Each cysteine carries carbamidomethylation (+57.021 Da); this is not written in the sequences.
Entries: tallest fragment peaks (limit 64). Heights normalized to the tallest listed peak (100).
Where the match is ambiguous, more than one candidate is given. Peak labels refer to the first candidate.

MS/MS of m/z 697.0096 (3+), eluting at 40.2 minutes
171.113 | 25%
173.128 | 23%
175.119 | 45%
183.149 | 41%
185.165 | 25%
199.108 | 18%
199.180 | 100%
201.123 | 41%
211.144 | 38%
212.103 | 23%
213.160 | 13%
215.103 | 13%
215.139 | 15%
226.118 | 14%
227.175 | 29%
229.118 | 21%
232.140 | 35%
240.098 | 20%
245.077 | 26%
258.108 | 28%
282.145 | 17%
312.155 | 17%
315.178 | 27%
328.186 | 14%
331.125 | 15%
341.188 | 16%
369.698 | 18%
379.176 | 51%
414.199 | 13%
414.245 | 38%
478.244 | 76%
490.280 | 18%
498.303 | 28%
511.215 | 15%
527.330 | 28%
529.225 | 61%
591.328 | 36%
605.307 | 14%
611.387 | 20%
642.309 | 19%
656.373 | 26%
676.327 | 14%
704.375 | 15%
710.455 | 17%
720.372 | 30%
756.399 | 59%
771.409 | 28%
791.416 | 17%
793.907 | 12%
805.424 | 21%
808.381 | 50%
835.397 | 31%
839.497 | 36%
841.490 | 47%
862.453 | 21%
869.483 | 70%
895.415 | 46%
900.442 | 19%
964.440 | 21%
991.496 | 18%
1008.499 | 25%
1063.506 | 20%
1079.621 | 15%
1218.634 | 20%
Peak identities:
y1 175.119
a2 199.180
b2 227.175
y2 232.140
y3-CH4SO 315.178
int TND 331.125
y3 379.176
int PTTN 414.199
y4-CH4SO 414.245
y4 478.244
y5-CH4SO 527.330
int PTTND 529.225
y5 591.328
int PTTNDL 642.309
y6-CH4SO 656.373
y6 720.372
y7 835.397
y8-CH4SO 900.442
y8 964.440
Best match: LIPTTNDLEQEDELVM(+15.99)GR (firm, 99%)
Modified residues: oxidation on M16
Monoisotopic mass: 2088.0045 Da
Error: +1.2 ppm
Matched intensity: 39%
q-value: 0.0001
Protein match: HIT family protein (VSAL_I1295, B6EK30)
Location: 47-64
Organism: Aliivibrio salmonicida
Order not fixed by the main ion series: P3-Q10
Probable co-eluting peptide: RIEAQTGLPLLSPFSNSEK/3 at m/z 696.38, with b7 756.399, y7 808.381, b8 869.483, y8 895.415, y9 1008.499, b10 1079.621, y11 1218.634

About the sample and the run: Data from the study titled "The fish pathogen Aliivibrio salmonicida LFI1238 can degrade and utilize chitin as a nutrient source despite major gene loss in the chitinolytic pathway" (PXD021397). Sample source (organism): Aliivibrio salmonicida LFI1238. Digest: trypsin. Run on Q Exactive, fragmented with HCD.